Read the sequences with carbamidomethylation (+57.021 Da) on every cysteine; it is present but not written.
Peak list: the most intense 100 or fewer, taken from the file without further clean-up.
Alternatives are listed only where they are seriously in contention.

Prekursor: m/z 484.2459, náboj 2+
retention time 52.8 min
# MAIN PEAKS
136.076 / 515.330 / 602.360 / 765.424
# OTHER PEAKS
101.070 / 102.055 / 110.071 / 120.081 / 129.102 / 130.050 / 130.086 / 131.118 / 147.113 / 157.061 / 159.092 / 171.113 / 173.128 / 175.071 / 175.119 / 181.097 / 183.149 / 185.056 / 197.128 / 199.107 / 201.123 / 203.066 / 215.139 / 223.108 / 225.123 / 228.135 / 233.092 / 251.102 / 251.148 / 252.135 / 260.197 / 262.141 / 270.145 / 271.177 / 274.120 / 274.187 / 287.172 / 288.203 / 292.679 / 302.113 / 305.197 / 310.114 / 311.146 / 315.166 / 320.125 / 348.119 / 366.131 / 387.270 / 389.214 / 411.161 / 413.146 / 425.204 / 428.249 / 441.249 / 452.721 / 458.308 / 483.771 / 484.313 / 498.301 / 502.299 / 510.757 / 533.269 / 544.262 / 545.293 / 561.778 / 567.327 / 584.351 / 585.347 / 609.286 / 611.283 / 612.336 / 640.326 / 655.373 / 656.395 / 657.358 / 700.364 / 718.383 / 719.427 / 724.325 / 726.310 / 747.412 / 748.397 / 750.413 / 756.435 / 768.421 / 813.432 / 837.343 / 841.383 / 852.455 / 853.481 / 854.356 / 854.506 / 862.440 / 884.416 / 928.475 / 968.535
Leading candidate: DSYSGGIIR
Chance of being right: 99%
Precursor error: +0.2 ppm; Bond coverage: 7 of 8; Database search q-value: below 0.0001; Protein match: Proteasome subunit beta (g.22033, A0A1B6EXC8); Order taken from the database: G6-I7
Matched peaks:
imm. Y 136.076
internal GI 171.113
a2 175.071
y1 175.119
b2-18 185.056
b2 203.066
internal SY-28 223.108
internal GGI 228.135
internal SY-18 233.092
internal SY 251.102
y2-17 271.177
y2 288.203
y6-18(2+) 292.679
internal SGGI 315.166
b3-18 348.119
b3 366.131
y4 458.308
y5-17 498.301
y5 515.330
y6-18 584.351
y6 602.360
y7-18 747.412
y7-17 748.397
y7 765.424
y8 852.455

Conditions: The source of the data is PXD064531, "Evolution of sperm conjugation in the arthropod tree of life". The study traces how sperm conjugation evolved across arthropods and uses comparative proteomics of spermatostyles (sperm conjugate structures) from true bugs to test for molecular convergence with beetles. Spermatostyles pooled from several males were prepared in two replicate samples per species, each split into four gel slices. Sample conditions: organism: Cuerna striata; material: spermatostyles (pooled from several males); extract: SDS-PAGE gel slice, in-gel tryptic digest; fraction: gel slice 2. Digestion was done with trypsin. The peptides were measured on Orbitrap Fusion Lumos.